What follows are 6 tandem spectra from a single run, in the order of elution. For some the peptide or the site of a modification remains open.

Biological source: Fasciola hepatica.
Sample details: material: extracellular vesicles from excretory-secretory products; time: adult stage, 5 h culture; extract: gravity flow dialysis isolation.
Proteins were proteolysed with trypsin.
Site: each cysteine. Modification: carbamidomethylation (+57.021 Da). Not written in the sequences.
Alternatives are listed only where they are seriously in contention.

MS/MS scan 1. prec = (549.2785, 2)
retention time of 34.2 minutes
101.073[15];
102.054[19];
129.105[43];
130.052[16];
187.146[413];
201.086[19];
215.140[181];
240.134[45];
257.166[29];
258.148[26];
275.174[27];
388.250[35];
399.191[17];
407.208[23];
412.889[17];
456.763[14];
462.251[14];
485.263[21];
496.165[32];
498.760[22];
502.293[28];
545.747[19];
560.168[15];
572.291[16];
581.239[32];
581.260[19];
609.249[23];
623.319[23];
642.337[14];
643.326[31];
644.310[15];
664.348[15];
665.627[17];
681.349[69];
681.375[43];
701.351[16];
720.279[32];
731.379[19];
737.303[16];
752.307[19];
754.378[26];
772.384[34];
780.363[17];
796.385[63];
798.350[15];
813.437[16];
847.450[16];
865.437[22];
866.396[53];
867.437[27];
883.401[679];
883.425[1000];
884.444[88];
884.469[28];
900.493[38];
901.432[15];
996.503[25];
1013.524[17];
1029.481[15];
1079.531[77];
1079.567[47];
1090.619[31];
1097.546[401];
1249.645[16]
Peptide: no confident match

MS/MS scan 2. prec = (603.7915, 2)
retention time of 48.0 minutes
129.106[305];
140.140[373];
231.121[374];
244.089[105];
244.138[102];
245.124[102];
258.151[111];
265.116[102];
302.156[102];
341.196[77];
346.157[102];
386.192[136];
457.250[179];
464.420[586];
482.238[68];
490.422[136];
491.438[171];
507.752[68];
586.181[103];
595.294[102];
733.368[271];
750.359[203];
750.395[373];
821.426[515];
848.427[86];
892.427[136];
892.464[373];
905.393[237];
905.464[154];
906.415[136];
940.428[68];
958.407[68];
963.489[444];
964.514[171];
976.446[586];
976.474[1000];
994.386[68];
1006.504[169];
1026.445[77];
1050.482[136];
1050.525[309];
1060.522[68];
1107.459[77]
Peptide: no confident match

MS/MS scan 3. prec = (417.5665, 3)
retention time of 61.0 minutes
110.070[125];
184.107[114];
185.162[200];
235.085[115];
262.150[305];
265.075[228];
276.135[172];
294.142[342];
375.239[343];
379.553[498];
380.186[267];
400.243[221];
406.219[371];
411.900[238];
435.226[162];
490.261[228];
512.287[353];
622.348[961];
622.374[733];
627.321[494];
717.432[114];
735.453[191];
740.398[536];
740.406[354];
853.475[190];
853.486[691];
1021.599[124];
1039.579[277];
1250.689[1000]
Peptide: unknown

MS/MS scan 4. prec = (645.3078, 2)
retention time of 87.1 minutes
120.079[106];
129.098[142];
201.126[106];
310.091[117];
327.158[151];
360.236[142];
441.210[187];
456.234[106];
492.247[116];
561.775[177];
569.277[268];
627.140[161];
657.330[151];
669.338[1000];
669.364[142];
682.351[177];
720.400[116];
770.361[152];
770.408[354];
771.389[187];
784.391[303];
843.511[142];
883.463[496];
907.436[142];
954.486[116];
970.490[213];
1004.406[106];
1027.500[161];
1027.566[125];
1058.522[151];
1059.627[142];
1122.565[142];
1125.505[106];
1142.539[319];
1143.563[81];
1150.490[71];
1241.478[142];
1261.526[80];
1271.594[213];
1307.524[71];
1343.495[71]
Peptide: unassigned

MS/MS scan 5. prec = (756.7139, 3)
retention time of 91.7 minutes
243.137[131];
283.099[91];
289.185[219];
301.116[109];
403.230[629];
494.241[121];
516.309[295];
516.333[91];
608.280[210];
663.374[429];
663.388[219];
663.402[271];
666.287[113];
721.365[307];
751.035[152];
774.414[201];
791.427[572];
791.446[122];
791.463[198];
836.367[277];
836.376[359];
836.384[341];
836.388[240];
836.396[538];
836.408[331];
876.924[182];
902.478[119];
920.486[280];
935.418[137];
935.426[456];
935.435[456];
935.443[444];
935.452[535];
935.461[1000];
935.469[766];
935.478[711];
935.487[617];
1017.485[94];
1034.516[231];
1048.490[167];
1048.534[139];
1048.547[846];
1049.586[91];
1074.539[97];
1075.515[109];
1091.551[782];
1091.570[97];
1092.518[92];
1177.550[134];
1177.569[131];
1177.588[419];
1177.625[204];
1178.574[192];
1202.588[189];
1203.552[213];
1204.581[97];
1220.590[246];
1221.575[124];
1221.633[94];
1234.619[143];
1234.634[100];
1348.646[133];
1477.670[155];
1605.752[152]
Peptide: unidentified

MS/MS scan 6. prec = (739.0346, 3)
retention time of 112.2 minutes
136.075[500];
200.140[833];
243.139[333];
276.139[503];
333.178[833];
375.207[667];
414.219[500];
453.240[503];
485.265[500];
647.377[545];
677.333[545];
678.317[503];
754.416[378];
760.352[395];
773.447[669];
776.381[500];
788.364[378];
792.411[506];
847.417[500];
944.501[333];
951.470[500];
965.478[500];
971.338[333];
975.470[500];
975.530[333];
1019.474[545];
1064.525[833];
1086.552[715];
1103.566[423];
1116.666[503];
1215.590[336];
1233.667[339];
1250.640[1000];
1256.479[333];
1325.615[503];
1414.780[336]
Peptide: unknown